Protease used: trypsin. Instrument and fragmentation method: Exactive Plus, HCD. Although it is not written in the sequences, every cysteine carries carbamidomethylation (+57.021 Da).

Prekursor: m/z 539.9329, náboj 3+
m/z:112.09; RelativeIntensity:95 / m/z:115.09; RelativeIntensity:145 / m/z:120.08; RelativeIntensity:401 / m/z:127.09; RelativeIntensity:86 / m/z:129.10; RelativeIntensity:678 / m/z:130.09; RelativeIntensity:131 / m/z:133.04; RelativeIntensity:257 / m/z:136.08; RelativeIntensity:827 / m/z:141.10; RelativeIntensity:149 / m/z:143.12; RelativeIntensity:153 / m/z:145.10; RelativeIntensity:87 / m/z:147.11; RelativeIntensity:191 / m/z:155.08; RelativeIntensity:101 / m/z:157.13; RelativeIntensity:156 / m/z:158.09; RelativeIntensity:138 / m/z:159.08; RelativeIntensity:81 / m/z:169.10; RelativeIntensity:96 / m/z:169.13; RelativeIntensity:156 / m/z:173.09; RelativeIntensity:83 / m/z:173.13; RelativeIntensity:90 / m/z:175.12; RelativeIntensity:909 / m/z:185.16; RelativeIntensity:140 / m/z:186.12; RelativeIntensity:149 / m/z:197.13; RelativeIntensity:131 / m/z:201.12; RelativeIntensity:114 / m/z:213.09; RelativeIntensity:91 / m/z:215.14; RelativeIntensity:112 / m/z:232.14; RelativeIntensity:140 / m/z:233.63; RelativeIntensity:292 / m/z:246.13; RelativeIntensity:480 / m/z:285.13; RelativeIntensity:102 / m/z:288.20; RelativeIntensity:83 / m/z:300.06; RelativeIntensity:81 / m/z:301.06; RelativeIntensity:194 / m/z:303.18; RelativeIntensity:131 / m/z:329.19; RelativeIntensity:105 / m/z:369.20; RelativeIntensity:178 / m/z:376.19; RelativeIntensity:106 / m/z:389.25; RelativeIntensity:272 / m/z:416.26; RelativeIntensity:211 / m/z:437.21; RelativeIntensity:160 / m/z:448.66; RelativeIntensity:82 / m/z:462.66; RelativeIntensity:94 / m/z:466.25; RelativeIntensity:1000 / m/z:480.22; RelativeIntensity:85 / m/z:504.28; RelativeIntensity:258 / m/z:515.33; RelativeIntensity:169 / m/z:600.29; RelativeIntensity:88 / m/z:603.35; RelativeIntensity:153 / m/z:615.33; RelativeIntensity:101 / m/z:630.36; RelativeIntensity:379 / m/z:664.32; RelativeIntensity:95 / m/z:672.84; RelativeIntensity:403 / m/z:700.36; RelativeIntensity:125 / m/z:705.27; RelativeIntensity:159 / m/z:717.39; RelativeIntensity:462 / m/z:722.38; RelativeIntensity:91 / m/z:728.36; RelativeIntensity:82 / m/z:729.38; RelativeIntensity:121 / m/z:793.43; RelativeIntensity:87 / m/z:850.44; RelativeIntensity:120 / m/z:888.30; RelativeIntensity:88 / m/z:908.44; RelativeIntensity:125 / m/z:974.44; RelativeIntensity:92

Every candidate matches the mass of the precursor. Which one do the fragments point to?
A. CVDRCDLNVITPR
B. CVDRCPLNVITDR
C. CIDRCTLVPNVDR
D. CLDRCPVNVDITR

Answer: D

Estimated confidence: 99%
Peaks accounted for:
- R-NH3 immonium, 112.09
- a1, 133.04
- y1-NH3, 158.09
- y1, 175.12
- y3-H2O++, 186.12
- a2, 246.13
- y3, 389.25
- y4, 504.28
- y5, 603.35
- y10++, 615.33
- y11-NH3++, 664.32
- y11++, 672.84
- y6-NH3, 700.36
- b5, 705.27
- y6, 717.39
- y12++, 729.38